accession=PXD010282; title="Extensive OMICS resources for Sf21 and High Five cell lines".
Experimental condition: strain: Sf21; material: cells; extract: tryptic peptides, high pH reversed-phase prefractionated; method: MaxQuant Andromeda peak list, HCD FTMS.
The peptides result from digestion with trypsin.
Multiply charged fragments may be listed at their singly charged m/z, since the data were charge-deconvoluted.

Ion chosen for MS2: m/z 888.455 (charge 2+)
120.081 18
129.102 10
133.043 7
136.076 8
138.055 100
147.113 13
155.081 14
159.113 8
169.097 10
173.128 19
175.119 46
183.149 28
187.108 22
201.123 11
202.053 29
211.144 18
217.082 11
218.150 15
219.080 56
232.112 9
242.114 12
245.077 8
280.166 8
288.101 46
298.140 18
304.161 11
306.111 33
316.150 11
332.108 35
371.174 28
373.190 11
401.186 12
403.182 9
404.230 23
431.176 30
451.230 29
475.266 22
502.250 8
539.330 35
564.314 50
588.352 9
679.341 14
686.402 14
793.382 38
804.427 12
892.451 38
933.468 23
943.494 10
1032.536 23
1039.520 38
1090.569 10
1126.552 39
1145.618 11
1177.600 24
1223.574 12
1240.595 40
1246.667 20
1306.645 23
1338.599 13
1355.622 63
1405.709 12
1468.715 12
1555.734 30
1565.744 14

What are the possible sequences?
* VSEDVTLVESEIAWAK - 0.99

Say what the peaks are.
129.102: y1-H2O, 147.113: y1, 159.113: a2, 169.097: b2-H2O, 187.108: b2, 201.123: y2-NH3, 218.150: y2, 298.140: b3-H2O, 316.150: b3, 332.108: SED internal, 403.182: a4, 404.230: y3, 431.176: b4, 475.266: y4, 564.314: y10-H2O++, 588.352: y5, 804.427: y7, 933.468: y8, 1032.536: y9, 1145.618: y10, 1246.667: y11